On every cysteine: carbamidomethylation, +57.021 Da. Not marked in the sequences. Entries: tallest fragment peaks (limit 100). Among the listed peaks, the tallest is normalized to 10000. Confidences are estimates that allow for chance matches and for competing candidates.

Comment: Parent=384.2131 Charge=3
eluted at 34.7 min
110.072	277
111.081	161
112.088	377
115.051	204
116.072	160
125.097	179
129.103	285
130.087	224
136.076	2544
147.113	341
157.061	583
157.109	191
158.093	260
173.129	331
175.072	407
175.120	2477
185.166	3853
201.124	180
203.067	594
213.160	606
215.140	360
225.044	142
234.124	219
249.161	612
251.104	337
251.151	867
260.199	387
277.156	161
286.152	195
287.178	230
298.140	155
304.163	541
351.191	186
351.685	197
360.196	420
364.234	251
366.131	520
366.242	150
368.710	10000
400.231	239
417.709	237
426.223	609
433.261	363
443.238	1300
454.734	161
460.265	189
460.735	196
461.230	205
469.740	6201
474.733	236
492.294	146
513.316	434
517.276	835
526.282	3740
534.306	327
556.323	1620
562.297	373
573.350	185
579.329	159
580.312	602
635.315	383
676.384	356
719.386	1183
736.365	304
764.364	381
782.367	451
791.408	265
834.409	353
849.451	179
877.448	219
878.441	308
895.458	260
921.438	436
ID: VLSDYLRER (high, 99%)
PTMs: none | Formula: C50H83N15O16 | Theoretical neutral mass: 1149.6142 Da | Error: +2.8 ppm | Share of listed intensity explained: 79% | Cleavages seen: 8 of 8
Interpreted peaks: imm(R-NH3) (112.088), imm(Y) (136.076), y1-H2O (157.109), y1-NH3 (158.093), internal-LS-CO (173.129), internal-SD-CO (175.072), y1 (175.120), a2 (185.166), internal-LS (201.124), internal-SD (203.067), b2 (213.160), internal-YL-CO (249.161), internal-YL (277.156), y2-H2O (286.152), y4^2+ (287.178), y2 (304.163), y8^3+ (351.191), y5-NH3^2+ (360.196), internal-SDY (366.131), y5^2+ (368.710), y6-NH3^2+ (417.709), y6^2+ (426.223), y3-NH3 (443.238), y3 (460.265), y7-H2O^2+ (460.735), y7-NH3^2+ (461.230), y7^2+ (469.740), y8-H2O^2+ (517.276), y8^2+ (526.282), y4-NH3 (556.323), internal-YLRE (562.297), y4 (573.350), y5-NH3 (719.386), y6-NH3 (834.409), y7-NH3 (921.438)

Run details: Organism(s): Homo sapiens. Proteins were digested with trypsin. Fragmentation mode: HCD.